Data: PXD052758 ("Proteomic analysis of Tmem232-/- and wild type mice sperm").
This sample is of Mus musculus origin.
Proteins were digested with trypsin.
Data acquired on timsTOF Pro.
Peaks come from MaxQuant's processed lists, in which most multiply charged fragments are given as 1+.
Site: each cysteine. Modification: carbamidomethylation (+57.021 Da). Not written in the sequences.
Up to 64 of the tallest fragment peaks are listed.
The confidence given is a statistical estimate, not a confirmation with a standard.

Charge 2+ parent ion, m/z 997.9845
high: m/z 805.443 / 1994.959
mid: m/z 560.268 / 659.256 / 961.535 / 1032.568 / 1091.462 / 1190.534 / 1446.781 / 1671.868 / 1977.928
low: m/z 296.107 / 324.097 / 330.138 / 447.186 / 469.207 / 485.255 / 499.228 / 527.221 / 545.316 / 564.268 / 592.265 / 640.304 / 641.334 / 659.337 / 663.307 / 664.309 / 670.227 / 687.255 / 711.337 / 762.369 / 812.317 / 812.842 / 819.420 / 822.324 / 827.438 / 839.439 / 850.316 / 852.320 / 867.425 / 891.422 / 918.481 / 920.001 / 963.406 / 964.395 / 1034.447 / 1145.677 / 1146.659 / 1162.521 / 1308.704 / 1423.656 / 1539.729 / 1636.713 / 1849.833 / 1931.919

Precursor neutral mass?
Neutral mass: 1993.954 Da; formula: (m/z − 1.00728) × 2.

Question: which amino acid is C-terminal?
K, lysine.

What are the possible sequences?
CYPEHYIAGVPYGELVK
Confidence: 0.99
Alternative assignments: none

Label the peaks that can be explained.
1994.959: precursor, 805.443: y7, 1671.868: y15, 1190.534: b10, 961.535: y9, 1032.568: y10, 659.256: a5, 1091.462: b9, 560.268: internal PYGEL, 687.255: b5, 447.186: internal PYGE, 850.316: b6, 822.324: a6, 527.221: internal YPEH, 1034.447: b8, 296.107: a2, 963.406: b7, 659.337: internal PYGELV, 324.097: b2, 1308.704: y12, 640.304: internal PEHYI, 1145.677: y11, 827.438: y15-H2O^2+, 1636.713: b14

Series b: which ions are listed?
b2, b5, b6, b7, b8, b9, b10 and b14.